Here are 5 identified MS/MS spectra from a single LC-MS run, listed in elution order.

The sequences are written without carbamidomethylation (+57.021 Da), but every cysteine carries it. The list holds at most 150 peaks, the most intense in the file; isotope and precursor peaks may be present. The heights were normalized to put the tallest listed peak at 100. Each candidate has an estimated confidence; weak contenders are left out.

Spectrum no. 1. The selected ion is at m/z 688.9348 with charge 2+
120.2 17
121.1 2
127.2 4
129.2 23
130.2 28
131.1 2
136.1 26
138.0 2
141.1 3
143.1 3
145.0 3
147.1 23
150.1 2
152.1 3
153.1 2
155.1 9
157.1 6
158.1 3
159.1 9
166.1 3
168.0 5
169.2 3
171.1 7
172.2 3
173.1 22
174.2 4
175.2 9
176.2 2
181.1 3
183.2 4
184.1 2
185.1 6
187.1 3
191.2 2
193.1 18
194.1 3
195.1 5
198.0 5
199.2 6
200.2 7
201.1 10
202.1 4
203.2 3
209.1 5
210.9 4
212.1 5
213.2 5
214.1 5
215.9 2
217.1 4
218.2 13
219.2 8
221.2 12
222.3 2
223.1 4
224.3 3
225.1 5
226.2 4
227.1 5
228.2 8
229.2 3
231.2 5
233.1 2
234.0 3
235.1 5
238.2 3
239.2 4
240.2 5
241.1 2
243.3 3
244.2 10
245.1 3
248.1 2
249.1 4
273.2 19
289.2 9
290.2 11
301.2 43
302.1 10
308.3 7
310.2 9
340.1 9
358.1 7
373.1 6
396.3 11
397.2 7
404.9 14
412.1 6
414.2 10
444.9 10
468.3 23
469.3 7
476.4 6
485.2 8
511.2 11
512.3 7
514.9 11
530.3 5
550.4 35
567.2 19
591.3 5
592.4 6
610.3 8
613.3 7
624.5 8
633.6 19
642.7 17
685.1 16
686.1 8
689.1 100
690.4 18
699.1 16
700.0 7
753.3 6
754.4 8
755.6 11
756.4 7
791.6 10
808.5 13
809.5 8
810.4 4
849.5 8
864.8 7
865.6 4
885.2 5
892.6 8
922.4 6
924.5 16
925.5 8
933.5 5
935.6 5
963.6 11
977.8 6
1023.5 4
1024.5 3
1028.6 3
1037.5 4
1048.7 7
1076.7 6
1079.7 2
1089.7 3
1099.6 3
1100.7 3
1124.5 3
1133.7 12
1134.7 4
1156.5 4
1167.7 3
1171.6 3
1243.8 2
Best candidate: ERIPVLLAALGPK (prob. 0.95)
Peak annotations:
129.2: y1-H2O
147.1: y1
227.1: y2-NH3
244.2: y2
301.2: y3
396.3: y4-H2O
414.2: y4
468.3: a4 or y5-NH3
485.2: y5
567.2: a5 or b11^2+
624.5: y12^2+
892.6: b8
963.6: b9
1076.7: b10
1133.7: b11
1134.7: b11 13C

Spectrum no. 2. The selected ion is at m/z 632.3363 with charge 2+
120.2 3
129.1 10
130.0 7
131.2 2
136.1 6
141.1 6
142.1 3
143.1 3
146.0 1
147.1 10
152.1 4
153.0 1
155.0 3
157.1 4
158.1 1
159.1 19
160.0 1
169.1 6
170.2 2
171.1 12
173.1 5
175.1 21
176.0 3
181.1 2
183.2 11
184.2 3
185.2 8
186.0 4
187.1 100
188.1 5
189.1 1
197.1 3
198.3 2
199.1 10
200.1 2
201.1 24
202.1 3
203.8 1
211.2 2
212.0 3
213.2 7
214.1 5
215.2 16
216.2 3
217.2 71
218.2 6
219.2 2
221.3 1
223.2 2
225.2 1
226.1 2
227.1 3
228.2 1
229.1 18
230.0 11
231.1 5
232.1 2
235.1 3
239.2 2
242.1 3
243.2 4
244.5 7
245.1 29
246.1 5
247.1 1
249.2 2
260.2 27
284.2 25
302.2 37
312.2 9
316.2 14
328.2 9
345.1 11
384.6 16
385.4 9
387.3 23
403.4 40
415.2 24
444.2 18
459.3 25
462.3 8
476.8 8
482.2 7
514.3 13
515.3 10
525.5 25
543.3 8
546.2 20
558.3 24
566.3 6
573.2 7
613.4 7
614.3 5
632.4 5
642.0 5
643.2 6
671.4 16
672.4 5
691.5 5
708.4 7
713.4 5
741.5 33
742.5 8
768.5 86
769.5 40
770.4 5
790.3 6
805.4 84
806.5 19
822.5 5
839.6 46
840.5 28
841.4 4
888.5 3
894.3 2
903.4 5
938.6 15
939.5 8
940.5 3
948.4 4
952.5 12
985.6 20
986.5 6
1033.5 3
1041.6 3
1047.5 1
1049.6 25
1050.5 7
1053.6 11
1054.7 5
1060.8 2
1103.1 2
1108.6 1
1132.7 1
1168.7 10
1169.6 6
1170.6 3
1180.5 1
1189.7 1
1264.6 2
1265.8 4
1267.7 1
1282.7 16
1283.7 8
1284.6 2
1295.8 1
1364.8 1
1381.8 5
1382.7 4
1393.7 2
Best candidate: TLPFPM(ox)VSDLK (prob. 0.99)
Peak annotations:
120.2: Imm-F
129.1: y1-H2O
147.1: y1
187.1: a2
197.1: b2-H2O
215.2: b2
242.1: y2-H2O
243.2: y2-NH3
260.2: y2
284.2: a3
312.2: b3
403.4: y7^2+
444.2: y4-H2O
459.3: b4
462.3: y4
525.5: y9^2+
543.3: y5-H2O
708.4: y6
805.4: y7
806.5: y7 13C
952.5: y8
1049.6: y9
1050.5: y9 13C

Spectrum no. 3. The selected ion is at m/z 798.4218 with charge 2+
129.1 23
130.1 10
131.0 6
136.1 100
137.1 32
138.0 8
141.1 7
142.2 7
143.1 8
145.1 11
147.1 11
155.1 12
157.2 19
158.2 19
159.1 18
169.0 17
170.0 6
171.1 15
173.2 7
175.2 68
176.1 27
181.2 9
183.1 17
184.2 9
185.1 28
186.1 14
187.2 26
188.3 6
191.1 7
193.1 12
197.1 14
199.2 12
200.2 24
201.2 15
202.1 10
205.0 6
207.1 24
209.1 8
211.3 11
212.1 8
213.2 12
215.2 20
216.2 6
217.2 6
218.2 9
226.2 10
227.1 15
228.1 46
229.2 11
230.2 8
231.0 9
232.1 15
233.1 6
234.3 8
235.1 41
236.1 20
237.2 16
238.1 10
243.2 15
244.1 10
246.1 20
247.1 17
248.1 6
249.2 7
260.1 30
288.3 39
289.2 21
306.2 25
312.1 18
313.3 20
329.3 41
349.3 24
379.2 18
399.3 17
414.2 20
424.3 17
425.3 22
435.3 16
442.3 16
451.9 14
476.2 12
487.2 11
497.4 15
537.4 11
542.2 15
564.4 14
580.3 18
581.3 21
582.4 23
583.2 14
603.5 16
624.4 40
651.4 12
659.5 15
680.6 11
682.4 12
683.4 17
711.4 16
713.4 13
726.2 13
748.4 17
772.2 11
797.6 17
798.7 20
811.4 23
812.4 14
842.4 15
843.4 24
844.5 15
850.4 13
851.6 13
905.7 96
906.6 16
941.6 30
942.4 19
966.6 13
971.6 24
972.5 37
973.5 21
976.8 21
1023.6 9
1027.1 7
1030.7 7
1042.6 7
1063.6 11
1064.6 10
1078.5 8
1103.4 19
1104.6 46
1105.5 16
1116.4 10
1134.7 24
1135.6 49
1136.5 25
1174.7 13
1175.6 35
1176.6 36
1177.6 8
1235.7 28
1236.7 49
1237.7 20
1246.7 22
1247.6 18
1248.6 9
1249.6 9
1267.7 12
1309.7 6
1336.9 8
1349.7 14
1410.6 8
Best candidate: MQSWSAPAIPVVPGR (prob. 0.99)
Peak annotations:
157.2: y1-H2O
175.2: y1
215.2: y2-NH3
232.1: a2 or y2
243.2: b2-NH3
260.1: b2
329.3: y3
624.4: y6
842.4: b8-NH3
905.7: y9
906.6: y9 13C
972.5: b9
973.5: b9 13C
976.8: y10
1063.6: y11
1267.7: b12
1336.9: y13

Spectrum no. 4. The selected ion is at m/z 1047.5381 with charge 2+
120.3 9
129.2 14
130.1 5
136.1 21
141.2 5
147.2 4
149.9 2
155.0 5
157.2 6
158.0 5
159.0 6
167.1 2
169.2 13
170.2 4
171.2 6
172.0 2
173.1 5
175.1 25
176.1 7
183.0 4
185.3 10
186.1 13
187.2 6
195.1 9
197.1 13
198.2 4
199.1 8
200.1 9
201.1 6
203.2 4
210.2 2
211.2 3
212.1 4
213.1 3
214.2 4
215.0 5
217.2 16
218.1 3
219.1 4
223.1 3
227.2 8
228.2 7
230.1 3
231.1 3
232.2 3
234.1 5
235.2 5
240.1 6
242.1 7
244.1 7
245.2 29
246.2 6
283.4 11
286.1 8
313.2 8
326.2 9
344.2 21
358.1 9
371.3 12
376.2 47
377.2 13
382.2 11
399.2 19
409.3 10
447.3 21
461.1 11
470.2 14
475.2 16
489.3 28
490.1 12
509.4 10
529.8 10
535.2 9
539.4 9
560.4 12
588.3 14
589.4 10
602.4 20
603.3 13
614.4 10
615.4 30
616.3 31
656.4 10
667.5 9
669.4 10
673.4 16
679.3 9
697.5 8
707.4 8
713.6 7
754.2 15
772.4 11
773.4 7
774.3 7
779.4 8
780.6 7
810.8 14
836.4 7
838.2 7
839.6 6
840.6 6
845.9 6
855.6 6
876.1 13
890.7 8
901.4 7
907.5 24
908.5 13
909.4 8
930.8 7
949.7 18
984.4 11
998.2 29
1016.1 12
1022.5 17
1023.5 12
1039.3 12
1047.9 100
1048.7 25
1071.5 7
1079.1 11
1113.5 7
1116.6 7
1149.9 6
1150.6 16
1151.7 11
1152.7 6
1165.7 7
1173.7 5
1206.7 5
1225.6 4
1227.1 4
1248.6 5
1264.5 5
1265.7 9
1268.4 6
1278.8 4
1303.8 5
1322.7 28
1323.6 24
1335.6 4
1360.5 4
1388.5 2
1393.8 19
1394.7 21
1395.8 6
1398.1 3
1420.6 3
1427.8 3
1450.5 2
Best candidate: VPFMLLAGDKDAEAGAVSFR (prob. 0.99)
Peak annotations:
120.3: Imm-F
157.2: y1-H2O
169.2: a2
175.1: y1
197.1: b2
326.2: b3-H2O
344.2: b3
409.3: y3
447.3: a4
475.2: b4
560.4: a5
588.3: b5
673.4: a6
697.5: y14^2+
707.4: y7
754.2: y15^2+
772.4: b7
773.4: b7 13C
810.8: y16^2+
836.4: y8
876.1: y17^2+
907.5: y9
908.5: y9 13C
949.7: y18^2+
998.2: y19^2+
1022.5: y10
1023.5: y10 13C
1150.6: y11
1151.7: y11 13C
1248.6: y12-NH3
1265.7: y12
1322.7: y13
1323.6: y13 13C
1393.8: y14
1394.7: y14 13C

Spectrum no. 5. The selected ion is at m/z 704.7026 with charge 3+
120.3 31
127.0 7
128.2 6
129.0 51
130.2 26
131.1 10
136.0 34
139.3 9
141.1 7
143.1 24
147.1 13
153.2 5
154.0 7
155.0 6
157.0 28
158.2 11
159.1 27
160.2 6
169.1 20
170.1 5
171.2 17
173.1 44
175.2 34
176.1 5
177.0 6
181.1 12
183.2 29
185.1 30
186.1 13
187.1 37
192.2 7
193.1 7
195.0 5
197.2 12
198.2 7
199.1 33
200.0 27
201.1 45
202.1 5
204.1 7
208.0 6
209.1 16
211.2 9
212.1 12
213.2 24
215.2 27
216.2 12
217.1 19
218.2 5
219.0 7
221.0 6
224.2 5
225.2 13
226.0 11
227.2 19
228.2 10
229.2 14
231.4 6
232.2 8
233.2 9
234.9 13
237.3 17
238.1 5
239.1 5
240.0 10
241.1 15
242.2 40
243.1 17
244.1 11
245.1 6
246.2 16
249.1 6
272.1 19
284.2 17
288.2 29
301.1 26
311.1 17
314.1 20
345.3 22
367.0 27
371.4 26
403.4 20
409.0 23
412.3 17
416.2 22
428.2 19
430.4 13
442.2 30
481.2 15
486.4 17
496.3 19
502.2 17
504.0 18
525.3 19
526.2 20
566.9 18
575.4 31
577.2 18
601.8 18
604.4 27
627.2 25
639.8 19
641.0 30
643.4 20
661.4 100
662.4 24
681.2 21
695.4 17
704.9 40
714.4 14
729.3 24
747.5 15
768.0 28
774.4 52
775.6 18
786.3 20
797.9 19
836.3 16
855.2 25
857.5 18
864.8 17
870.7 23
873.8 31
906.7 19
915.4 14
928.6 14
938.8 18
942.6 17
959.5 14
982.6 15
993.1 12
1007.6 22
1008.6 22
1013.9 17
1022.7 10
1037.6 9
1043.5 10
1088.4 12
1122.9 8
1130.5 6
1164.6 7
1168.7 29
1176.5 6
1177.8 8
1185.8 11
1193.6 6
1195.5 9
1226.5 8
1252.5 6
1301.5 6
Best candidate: SLLQALADDPEGQLGSTAVAR (prob. 0.99)
Peak annotations:
173.1: a2
175.2: y1
201.1: b2
229.2: y2-NH3
246.2: y2
345.3: y3
442.2: b4
496.3: b5-NH3
604.4: y6
643.4: y7-H2O
661.4: y7
662.4: y7 13C
774.4: y8
775.6: y8 13C
959.5: y10
1193.6: b12-NH3

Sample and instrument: Taxon: Mycolicibacterium smegmatis. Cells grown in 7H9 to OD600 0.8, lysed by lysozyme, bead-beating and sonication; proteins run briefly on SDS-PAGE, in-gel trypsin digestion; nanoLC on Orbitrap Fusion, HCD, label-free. Enzymatic digestion was performed using trypsin. Instrument = Orbitrap Fusion. Fragment tolerance: 0.5 m/z.